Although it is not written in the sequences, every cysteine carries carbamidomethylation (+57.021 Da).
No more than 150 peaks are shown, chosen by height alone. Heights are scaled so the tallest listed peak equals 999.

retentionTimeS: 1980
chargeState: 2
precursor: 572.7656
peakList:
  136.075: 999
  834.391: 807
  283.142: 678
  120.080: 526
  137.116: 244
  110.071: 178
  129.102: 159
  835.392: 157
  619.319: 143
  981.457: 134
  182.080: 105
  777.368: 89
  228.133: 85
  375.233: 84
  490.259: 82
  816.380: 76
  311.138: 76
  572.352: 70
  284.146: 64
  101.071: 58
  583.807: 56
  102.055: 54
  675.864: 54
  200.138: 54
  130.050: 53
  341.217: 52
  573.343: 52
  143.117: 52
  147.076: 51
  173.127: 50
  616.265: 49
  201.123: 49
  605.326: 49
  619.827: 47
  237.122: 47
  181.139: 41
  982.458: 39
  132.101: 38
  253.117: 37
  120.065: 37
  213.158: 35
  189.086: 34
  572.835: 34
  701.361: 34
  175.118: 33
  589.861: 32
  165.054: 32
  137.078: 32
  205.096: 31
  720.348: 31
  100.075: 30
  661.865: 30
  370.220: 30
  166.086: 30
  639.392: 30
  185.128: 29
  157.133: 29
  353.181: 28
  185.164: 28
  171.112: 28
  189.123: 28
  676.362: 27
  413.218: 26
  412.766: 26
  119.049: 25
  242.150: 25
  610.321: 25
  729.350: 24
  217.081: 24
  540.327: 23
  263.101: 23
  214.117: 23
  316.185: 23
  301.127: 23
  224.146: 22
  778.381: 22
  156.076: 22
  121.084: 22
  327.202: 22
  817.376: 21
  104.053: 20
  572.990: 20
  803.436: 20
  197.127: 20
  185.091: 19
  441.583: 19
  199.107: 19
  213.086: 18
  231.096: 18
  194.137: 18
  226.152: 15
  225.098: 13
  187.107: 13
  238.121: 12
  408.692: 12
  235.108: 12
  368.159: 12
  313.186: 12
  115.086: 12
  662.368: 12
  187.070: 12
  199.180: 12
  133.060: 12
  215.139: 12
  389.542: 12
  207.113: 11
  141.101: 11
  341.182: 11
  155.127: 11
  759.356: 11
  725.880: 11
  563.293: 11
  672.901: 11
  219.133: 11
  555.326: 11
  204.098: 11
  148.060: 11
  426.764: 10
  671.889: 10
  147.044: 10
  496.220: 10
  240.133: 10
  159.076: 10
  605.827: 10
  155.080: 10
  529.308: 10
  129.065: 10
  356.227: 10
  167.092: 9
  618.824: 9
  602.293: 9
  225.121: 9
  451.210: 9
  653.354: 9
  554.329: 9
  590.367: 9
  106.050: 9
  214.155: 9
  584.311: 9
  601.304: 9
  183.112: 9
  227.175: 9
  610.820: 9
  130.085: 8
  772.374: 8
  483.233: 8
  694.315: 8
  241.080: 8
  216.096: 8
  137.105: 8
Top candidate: YFGGTEDRLS, 99%
Chemical formula: C50H73N13O18; Calculated mass: 1143.5197 Da; Matched intensity: 54%; Protein: Fascin (FSCN1, Q16658); Protein positions: 111-120; Observed mass: 1143.517 Da; Stretches of unproven order: T5-E6
Assignments: 136.075 is Imm-Y, 834.391 is y8, 283.142 is a2, 120.080 is Imm-F, 835.392 is y8 13C, 981.457 is y9, 777.368 is y7, 375.233 is y3, 490.259 is y4, 816.380 is y8-H2O, 311.138 is b2, 284.146 is a2 13C, 102.055 is Imm-E, 201.123 is y2-H2O, 982.458 is y9 13C, 137.078 is Imm-Y 13C, 205.096 is FG internal, 720.348 is y6, 121.084 is Imm-F 13C, 817.376 is y8-H2O 13C, 213.086 is TE-H2O internal, 231.096 is TE internal, 408.692 is y8-H2O 2+, 368.159 is b3, 759.356 is y7-H2O, 219.133 is y2, 159.076 is GT internal, 106.050 is y1, 216.096 is GGT internal

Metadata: Sample origin: Homo sapiens. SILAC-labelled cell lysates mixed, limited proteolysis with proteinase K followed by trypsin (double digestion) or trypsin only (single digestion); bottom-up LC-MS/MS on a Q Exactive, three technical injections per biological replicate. Experimental condition: material: cell lysate; method: SILAC, Q Exactive; silac pair: MCF-10A vs MCF-7. Note that fragmentation was by HCD.